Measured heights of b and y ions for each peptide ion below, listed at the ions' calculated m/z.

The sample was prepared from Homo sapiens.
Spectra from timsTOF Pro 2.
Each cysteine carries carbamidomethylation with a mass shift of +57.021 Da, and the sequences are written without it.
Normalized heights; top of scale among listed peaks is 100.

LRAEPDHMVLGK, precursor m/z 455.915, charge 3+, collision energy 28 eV
317.22 | 20 = y3
342.70 | 28 = y6++
410.21 | 43 = b7++
416.29 | 13 = y4
470.27 | 41 = b4
475.73 | 17 = b8++
525.26 | 35 = b9++
547.33 | 23 = y5
682.35 | 100 = b6
684.39 | 13 = y6
819.41 | 29 = b7

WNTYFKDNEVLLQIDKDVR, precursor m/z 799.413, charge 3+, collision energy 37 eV
274.19 | 100 = y2
301.13 | 18 = b2
373.21 | 52 = y6++
389.21 | 30 = y3
402.18 | 38 = b3
493.79 | 51 = y8++
517.31 | 50 = y4
550.33 | 9 = y9++
565.24 | 29 = b4
599.76 | 56 = b9++
599.86 | 6 = y10++
632.34 | 35 = y5
649.30 | 50 = b10++
745.42 | 36 = y6
826.41 | 20 = b13++
842.97 | 14 = y14++
873.48 | 40 = y7
916.50 | 45 = y15++
955.43 | 38 = b7
986.56 | 7 = y8
998.03 | 32 = y16++
1048.55 | 34 = y17++
1062.03 | 14 = b17++
1099.65 | 23 = y9
1111.56 | 6 = b18++
1198.52 | 6 = b9
1297.58 | 6 = b10
1327.76 | 13 = y11
1556.83 | 6 = y13

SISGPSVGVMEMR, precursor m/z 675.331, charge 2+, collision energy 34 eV
288.16 | 13 = b3
306.16 | 21 = y2
345.18 | 25 = b4
435.20 | 24 = y3
566.24 | 26 = y4
628.33 | 5 = b7
665.31 | 5 = y5
722.33 | 100 = y6
821.40 | 5 = y7
908.43 | 21 = y8
1005.49 | 19 = y9
1062.51 | 20 = y10
1149.54 | 44 = y11

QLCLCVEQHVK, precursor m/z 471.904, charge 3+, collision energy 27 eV
383.24 | 66 = y3
511.30 | 30 = y4
640.34 | 89 = y5
675.30 | 19 = b5
739.41 | 100 = y6
899.44 | 43 = y7

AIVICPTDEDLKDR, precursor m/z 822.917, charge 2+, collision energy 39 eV
284.20 | 68 = b3
397.28 | 47 = b4
418.24 | 30 = y3
531.32 | 30 = y4
775.39 | 11 = y6
870.44 | 25 = b8
890.42 | 43 = y7
991.47 | 11 = y8
1088.52 | 100 = y9
1114.51 | 19 = b10
1248.55 | 48 = y10
1361.64 | 9 = y11

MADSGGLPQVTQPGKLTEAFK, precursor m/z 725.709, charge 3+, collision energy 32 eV
318.11 | 52 = b3
365.22 | 18 = y3
405.14 | 9 = b4
462.17 | 8 = b5
495.78 | 52 = y9++
519.19 | 8 = b6
595.31 | 53 = y5
610.34 | 8 = y11++
632.27 | 35 = b7
659.87 | 37 = y12++
708.39 | 21 = y6
723.90 | 57 = y13++
772.43 | 62 = y14++
828.97 | 59 = y15++
836.49 | 75 = y7
857.38 | 18 = b9
857.48 | 50 = y16++
885.99 | 9 = y17++
893.51 | 18 = y8
929.51 | 46 = y18++
956.45 | 41 = b10
987.02 | 100 = y19++
990.56 | 31 = y9
1022.54 | 62 = y20++
1185.56 | 28 = b12
1219.67 | 8 = y11
1318.74 | 8 = y12

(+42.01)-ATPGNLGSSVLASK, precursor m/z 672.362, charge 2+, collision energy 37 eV
234.14 | 100 = y2
305.18 | 54 = y3
369.18 | 84 = b4
418.27 | 48 = y4
483.22 | 16 = b5
517.33 | 32 = y5
596.30 | 31 = b6
604.37 | 46 = y6
691.40 | 33 = y7
748.42 | 66 = y8
861.50 | 60 = y9
975.55 | 26 = y10
1032.57 | 36 = y11
1129.62 | 41 = y12

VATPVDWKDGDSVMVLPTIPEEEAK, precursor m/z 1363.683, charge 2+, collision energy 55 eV
476.24 | 57 = y4
702.33 | 48 = y6
769.39 | 80 = b7
1013.51 | 100 = y9
1184.56 | 50 = b11
1356.71 | 27 = y12

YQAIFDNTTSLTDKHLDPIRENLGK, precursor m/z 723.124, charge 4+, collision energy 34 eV
292.13 | 76 = b2
363.17 | 33 = b3
463.77 | 33 = y8++
476.25 | 46 = b4
646.36 | 18 = y11++
710.41 | 42 = y12++
818.44 | 43 = y14++
918.50 | 72 = y16++
926.54 | 19 = y8
969.03 | 53 = y17++
1019.55 | 33 = y18++
1041.57 | 19 = y9
1076.57 | 100 = y19++
1134.08 | 96 = y20++
1154.65 | 14 = y10
1207.62 | 67 = y21++

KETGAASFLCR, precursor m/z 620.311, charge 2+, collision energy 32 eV
359.19 | 45 = b3
416.21 | 91 = b4
558.29 | 45 = b6
595.30 | 20 = y4
645.32 | 18 = b7
682.33 | 18 = y5
753.37 | 91 = y6
824.41 | 39 = y7
881.43 | 84 = y8
982.48 | 100 = y9
1111.52 | 62 = y10

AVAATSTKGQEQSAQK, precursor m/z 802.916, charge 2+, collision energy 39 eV
242.15 | 66 = b3
313.19 | 14 = b4
414.23 | 42 = b5
561.30 | 29 = y5
690.34 | 53 = y6
787.43 | 22 = b9
875.42 | 23 = y8
915.49 | 23 = b10
1003.52 | 29 = y9
1104.56 | 76 = y10
1191.60 | 12 = y11
1259.62 | 23 = b13
1292.64 | 100 = y12
1330.66 | 37 = b14
1363.68 | 79 = y13
1434.72 | 32 = y14
1458.72 | 11 = b15